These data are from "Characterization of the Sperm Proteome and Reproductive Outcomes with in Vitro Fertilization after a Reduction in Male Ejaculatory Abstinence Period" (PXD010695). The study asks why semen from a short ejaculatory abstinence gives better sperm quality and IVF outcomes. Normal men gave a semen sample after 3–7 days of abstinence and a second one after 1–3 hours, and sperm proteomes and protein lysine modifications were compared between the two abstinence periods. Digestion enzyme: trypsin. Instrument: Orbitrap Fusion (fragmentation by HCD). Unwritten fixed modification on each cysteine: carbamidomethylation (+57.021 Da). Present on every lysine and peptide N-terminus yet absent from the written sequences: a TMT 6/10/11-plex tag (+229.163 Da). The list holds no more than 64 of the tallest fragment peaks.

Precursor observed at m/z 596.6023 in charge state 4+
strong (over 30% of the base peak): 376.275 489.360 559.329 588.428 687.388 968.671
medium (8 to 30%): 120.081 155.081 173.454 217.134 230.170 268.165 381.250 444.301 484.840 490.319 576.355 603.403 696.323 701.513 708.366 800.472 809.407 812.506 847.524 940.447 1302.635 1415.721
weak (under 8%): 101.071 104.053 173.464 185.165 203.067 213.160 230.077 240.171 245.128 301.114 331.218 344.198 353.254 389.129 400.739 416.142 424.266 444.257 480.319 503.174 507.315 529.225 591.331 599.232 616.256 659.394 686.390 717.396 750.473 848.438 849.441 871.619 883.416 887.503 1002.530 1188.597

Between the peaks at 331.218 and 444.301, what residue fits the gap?
Measured gap 113.083 versus residue mass 113.084: a match to leucine or isoleucine (L/I).

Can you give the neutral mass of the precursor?
In daltons, 2382.380, from (m/z − 1.00728) × 4.

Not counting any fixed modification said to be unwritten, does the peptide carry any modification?
None to report.

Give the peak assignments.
{"y_1": 376.275, "y_2": 489.360, "y_3": 588.428, "y_4": 701.513, "y_6": 871.619, "y_7": 968.671, "y_7(2+)": 484.840, "b_1": 331.218, "b_2": 444.301, "b_3": 559.329, "b_4": 687.388, "b_5": 800.472, "b_6": 887.503, "b_7": 1002.530, "b_9": 1188.597, "b_10": 1302.635, "b_11": 1415.721, "a_4": 659.394, "PG internal": 155.081, "LV-CO internal": 185.165, "SD internal": 203.067, "LV internal": 213.160, "DN internal": 230.077, "IPG internal": 268.165, "ADN internal": 301.114, "IPGL internal": 381.250, "SDAD internal": 389.129, "DADN internal": 416.142, "PGLLV internal": 480.319, "immonium Q": 101.071, "cleaved tag": 230.170}

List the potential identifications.
TLDQISDADNIPGLLVLK (prob. 0.99)

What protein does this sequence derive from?
Superkiller complex protein 3 (SKIC3, Q6PGP7), residues 375 to 392.